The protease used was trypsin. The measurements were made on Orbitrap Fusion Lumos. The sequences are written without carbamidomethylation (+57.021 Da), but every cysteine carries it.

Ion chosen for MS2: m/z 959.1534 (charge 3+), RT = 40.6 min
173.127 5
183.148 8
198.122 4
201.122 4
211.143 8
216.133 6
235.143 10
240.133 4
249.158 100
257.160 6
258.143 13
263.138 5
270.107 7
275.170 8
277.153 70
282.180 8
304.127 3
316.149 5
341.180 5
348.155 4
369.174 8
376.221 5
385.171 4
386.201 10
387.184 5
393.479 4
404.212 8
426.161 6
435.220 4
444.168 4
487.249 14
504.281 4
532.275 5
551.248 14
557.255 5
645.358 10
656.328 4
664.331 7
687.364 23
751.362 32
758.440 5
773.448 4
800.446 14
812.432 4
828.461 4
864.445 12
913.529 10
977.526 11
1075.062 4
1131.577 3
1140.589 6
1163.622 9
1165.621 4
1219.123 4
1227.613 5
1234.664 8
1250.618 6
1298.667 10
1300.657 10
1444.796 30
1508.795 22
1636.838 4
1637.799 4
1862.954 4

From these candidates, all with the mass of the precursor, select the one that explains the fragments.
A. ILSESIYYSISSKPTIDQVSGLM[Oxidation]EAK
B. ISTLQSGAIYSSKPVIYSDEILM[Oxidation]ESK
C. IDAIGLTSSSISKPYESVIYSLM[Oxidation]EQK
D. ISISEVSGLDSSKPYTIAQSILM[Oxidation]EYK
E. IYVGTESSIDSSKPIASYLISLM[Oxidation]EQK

Option: E; peptide: IYVGTESSIDSSKPIASYLISLM[Oxidation]EQK. Matched ions (b and y): 2 for A, 2 for B, 5 for C, 3 for D and 14 for E.

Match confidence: 0.99
Identified fragments:
mz,ion
275.170,y2
404.212,y3
551.248,y4
664.331,y5
751.362,y6
864.445,y7
977.526,y8
1140.589,y9
1227.613,y10
1298.667,y11
1508.795,y13
1250.618,y23++
277.153,b2
376.221,b3
257.160,y2-H2O
258.143,y2-NH3
386.201,y3-H2O
387.184,y3-NH3
487.249,y4-CH4SO
687.364,y6-CH4SO
800.446,y7-CH4SO
913.529,y8-CH4SO
1163.622,y10-CH4SO
1234.664,y11-CH4SO
1444.796,y13-CH4SO
249.158,a2
173.127,internal-SI-CO
183.148,internal-PI-CO
198.122,internal-SK-H2O
201.122,internal-SI
211.143,internal-PI
216.133,internal-SK
235.143,internal-YV-CO
263.138,internal-YV
282.180,internal-PIA
316.149,internal-SID
348.155,internal-SLM[Oxidation]
435.220,internal-IASY
532.275,internal-PIASY
645.358,internal-PIASYL